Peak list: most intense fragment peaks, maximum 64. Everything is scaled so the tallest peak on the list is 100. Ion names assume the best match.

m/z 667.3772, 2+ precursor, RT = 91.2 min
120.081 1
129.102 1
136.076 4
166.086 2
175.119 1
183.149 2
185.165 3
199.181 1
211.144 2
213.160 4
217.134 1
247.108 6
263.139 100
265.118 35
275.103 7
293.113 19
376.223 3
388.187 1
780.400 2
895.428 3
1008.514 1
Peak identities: 175.12 -> y(1), 780.40 -> y(7), 895.43 -> y(8), 1008.51 -> y(9), 213.16 -> b(2), 185.17 -> a(2), 120.08 -> imm F
Candidate sequences:
- LVLIDGNSLSFR (prob. 0.90)
Mods: none | Elemental formula: C60H100N16O18 | Theoretical neutral mass: 1332.7402 Da | Backbone bonds with an ion: 5 of 11 | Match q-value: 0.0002 | Observed mass: 1332.740 Da

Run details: In terms of species, the sample is from Staphylococcus aureus. Sample conditions: strain: SA191REV (sequence type 239); material: cells; medium: LB. Protease used: trypsin. For these measurements the instrument was Q Exactive HF.